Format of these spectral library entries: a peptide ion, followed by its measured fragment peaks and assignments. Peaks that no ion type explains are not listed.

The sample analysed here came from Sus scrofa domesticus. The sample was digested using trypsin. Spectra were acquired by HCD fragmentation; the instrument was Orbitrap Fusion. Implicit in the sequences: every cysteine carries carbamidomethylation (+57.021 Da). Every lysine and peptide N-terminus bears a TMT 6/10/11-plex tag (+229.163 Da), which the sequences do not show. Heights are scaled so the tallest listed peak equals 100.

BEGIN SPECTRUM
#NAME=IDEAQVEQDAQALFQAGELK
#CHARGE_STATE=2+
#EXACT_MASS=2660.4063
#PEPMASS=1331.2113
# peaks
	mass_to_charge: 101.071 i: 5 label: immonium Q
	mass_to_charge: 120.081 i: 10 label: immonium F
	mass_to_charge: 230.170 i: 100 label: tag ion
	mass_to_charge: 315.259 i: 15 label: a_1
	mass_to_charge: 343.254 i: 16 label: b_1
	mass_to_charge: 376.275 i: 52 label: y_1
	mass_to_charge: 458.281 i: 46 label: b_2
	mass_to_charge: 489.360 i: 32 label: y_2
	mass_to_charge: 559.329 i: 13 label: a_3
	mass_to_charge: 587.323 i: 32 label: b_3
	mass_to_charge: 618.401 i: 8 label: y_3
	mass_to_charge: 658.360 i: 31 label: b_4
	mass_to_charge: 675.423 i: 38 label: y_4
	mass_to_charge: 746.459 i: 29 label: y_5
	mass_to_charge: 758.422 i: 17 label: a_5
	mass_to_charge: 786.419 i: 56 label: b_5
	mass_to_charge: 857.493 i: 16 label: y_6-NH3
	mass_to_charge: 874.519 i: 14 label: y_6
	mass_to_charge: 885.487 i: 29 label: b_6
	mass_to_charge: 1014.532 i: 15 label: b_7
	mass_to_charge: 1021.583 i: 23 label: y_7
	mass_to_charge: 1134.671 i: 15 label: y_8
	mass_to_charge: 1257.618 i: 8 label: b_9
END SPECTRUM
Estimated confidence: 0.99

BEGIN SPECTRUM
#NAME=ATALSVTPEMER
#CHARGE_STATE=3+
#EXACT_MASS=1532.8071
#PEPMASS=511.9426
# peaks
	mass_to_charge: 102.055 i: 11 label: immonium E
	mass_to_charge: 158.092 i: 12 label: y_1-NH3
	mass_to_charge: 175.119 i: 58 label: y_1
	mass_to_charge: 230.170 i: 100 label: tag ion
	mass_to_charge: 273.212 i: 8 label: a_1
	mass_to_charge: 287.135 i: 7 label: y_2-NH3
	mass_to_charge: 301.207 i: 14 label: b_1
	mass_to_charge: 331.152 i: 22 label: y_5^2
	mass_to_charge: 358.143 i: 7 label: internal PEM
	mass_to_charge: 374.260 i: 7 label: a_2
	mass_to_charge: 402.255 i: 33 label: b_2
	mass_to_charge: 418.175 i: 6 label: y_3-NH3
	mass_to_charge: 435.202 i: 28 label: y_3
	mass_to_charge: 445.298 i: 16 label: a_3
	mass_to_charge: 473.292 i: 90 label: b_3
	mass_to_charge: 558.382 i: 9 label: a_4
	mass_to_charge: 564.245 i: 29 label: y_4
	mass_to_charge: 586.376 i: 61 label: b_4
	mass_to_charge: 644.272 i: 8 label: y_5-NH3
	mass_to_charge: 655.398 i: 74 label: b_5-H2O
	mass_to_charge: 661.297 i: 90 label: y_5
	mass_to_charge: 673.408 i: 72 label: b_5
	mass_to_charge: 754.466 i: 8 label: b_6-H2O
	mass_to_charge: 762.344 i: 17 label: y_6
	mass_to_charge: 772.475 i: 7 label: b_6
END SPECTRUM
Estimated confidence: 0.99